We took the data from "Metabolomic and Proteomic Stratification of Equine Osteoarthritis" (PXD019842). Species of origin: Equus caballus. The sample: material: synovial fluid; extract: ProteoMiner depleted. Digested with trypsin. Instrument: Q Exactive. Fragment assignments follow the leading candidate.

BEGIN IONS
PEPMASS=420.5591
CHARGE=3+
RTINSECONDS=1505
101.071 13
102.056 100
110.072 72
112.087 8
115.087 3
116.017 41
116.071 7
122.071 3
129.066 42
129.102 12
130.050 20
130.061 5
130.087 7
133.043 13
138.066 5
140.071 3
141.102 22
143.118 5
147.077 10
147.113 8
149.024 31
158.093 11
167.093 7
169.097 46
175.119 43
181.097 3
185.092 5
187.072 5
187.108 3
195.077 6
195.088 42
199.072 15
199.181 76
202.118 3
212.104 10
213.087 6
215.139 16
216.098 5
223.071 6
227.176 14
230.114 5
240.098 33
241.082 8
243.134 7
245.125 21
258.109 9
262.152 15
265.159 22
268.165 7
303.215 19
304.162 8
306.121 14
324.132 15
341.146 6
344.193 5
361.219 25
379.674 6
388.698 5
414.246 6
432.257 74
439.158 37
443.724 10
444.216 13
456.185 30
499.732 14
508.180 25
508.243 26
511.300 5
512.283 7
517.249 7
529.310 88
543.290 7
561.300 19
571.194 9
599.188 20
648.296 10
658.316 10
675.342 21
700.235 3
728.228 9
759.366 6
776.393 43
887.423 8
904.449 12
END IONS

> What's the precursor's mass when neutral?
Taking the proton mass 1.00728 off the m/z and then multiplying by 3 gives 1258.655 Da.

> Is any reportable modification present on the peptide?
No modification to report.

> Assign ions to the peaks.
101.071 imm. Q
102.056 imm. E
112.087 imm. R-NH3
129.102 y1-H2O
130.087 y1-NH3
147.113 y1
199.181 a2
227.176 b2
303.215 y2
388.698 y6++
414.246 y3-H2O
432.257 y3
443.724 y7-H2O++
444.216 y7-NH3++
508.243 y8-H2O++
517.249 y8++
543.290 y4-H2O
561.300 y4
658.316 y5-NH3
675.342 y5
759.366 y6-NH3
776.393 y6
887.423 y7-NH3
904.449 y7

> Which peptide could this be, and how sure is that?
LIEQTNEERK
Certainty: high

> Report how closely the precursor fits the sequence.
The calculated m/z equals 420.5579; accordingly, the error equals +3.0 ppm.

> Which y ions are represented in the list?
y1, y2, y3, y4, y5, y6, y7 and y8.

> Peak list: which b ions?
b2.